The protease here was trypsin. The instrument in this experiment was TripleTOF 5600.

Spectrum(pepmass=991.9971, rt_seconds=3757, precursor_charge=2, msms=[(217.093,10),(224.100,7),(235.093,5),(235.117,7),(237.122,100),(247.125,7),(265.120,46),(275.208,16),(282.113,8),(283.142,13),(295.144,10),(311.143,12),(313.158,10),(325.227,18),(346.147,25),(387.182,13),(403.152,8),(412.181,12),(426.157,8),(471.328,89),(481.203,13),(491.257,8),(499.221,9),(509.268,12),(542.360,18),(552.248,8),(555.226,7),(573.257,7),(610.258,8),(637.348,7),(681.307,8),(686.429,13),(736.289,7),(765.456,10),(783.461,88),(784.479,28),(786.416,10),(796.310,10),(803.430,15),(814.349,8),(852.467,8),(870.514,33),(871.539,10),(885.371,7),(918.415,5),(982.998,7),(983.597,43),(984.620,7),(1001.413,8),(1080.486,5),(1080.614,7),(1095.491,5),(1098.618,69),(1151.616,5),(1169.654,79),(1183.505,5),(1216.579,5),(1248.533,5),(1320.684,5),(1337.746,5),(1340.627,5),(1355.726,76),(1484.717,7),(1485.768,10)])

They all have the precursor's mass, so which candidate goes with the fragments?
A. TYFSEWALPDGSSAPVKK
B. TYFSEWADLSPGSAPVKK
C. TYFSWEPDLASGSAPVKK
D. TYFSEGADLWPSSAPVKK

B - TYFSEWADLSPGSAPVKK. Matched b and y ions per candidate: 12 for A, 16 for B, 10 for C and 8 for D.

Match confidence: 99%
Annotation: 237.122 -> a2, 471.328 -> y4, 783.461 -> y8, 1169.654 -> y12, 1355.726 -> y13, 1098.618 -> y11, 265.120 -> b2, 983.597 -> y10, 870.514 -> y9, 542.360 -> y5, 325.227 -> internal PVK, 275.208 -> y2, 686.429 -> y7, 481.203 -> b4-18, 412.181 -> b3, 786.416 -> y15^2, 765.456 -> y8-18, 499.221 -> b4, 610.258 -> b5-18, 814.349 -> b6, 885.371 -> b7, 982.998 -> precursor-18^2, 1080.614 -> y11-18, 1095.491 -> b9-18, 1337.746 -> y13-18